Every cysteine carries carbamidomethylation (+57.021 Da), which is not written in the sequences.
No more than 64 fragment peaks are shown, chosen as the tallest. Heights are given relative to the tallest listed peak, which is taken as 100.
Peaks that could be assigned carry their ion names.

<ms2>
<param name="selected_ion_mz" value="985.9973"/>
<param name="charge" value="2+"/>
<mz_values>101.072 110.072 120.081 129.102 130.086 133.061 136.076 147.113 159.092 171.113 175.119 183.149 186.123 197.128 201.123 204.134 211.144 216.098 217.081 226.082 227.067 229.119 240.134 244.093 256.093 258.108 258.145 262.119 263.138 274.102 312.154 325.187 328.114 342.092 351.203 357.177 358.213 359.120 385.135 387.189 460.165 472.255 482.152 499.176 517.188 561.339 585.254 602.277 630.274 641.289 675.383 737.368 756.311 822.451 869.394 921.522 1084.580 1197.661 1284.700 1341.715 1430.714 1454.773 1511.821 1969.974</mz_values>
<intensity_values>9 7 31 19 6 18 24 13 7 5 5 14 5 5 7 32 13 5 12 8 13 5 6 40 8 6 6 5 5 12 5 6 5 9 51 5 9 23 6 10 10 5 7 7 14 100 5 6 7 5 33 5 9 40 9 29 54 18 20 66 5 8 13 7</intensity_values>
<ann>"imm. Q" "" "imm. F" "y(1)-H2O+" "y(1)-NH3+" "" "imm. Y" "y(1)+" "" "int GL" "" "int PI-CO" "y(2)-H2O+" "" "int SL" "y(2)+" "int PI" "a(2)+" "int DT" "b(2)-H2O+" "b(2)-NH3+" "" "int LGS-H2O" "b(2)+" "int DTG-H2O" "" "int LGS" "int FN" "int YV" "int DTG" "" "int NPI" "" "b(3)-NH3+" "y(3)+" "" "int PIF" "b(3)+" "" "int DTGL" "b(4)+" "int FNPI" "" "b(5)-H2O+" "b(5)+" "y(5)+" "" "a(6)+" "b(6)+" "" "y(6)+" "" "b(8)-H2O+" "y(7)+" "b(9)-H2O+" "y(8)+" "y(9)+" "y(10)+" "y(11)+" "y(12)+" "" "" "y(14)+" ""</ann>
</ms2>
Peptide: DQDTGLGSLYVFNPIFGK
Match confidence: 99%
Mods: none; Calculated mass: 1969.9785 Da; Precursor mass error: +0.8 ppm; Bond coverage: 15 of 17; Precursor neutral mass: 1969.980 Da

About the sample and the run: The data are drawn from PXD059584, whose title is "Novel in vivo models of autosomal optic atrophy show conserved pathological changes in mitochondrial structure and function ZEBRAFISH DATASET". Sample source (organism): Danio rerio. Experimental condition: material: larval heads. Peptides were produced with trypsin as the protease. The instrument used was Q Exactive. The peak lists were processed by MaxQuant, which moves fragments of known charge to their 1+ m/z.